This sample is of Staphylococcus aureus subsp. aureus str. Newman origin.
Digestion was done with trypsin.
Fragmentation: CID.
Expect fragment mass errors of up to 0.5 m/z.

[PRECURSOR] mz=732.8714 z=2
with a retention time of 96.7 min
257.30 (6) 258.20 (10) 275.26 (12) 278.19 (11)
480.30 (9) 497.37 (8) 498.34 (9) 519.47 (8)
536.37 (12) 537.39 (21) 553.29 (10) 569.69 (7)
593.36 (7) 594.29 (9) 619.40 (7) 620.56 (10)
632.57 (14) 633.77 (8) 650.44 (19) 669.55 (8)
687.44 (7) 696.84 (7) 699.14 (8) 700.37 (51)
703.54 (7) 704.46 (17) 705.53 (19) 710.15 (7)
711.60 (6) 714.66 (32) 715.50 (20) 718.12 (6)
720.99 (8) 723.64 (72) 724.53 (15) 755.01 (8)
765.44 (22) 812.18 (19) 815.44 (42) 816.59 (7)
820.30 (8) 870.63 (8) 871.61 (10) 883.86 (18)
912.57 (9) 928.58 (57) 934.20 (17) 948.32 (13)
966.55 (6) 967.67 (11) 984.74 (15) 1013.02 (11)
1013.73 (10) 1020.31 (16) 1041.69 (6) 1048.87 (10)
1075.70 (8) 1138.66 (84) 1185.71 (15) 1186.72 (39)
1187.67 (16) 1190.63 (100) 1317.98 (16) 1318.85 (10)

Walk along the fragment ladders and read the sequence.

The uncharged mass of the precursor at m/z 732.8714 (2+) is 1463.728 Da.

y ladder (C-terminus first), start = water + proton (19.018):
y2 275.26: +256.24 = tentatively K/Q + K/Q
y4 553.29: +278.03 = a mass that would fit D + Y, or F + M, or M + M(+15.99)
y5 700.37: +147.08 = F
y6 815.44: +115.07 = D
y7 928.58: +113.14 = L/I
y8 1041.69: +113.11 = L/I
y9 1138.66: +96.97 = P
Step from the final y ion to the whole peptide (MH+): 326.08 = tentatively Y + Y

b ions: N-terminus first, starting mass one proton (1.007):
b? 537.39: +536.38 = residues not identified by this step
b? 650.44: +113.05 = L/I
b? 765.44: +115.00 = D
b? 912.57: +147.13 = F
b? 1075.70: +163.13 = Y
b? 1190.63: +114.93 = D
From the last b ion to the whole peptide (MH+, less water): 256.09 = tentatively K/Q + K/Q

Partial sequence: (326.08 Da)PLLDFYD(256.24 Da). Read L as L or I.

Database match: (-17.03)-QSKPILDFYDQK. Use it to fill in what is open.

(-17.03)-QSK weighs 326.159, for the gap of 326.08.
QK weighs 256.154, for the gap of 256.24.
Peptide mass: 1463.730 Da (calculated).

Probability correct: 99%
Ion assignments:
  1190.63 b10
  1138.66 y9
  723.64 parent-H2O²⁺
  928.58 y7
  700.37 y5
  815.44 y6
  765.44 b7
  537.39 b5
  650.44 b6
  275.26 y2
  536.37 y4-NH3
  258.20 y2-NH3
  553.29 y4
  912.57 b8
  1075.70 b9
  519.47 b5-H2O
  816.59 y6 M+1
  1041.69 y8
  257.30 y2-H2O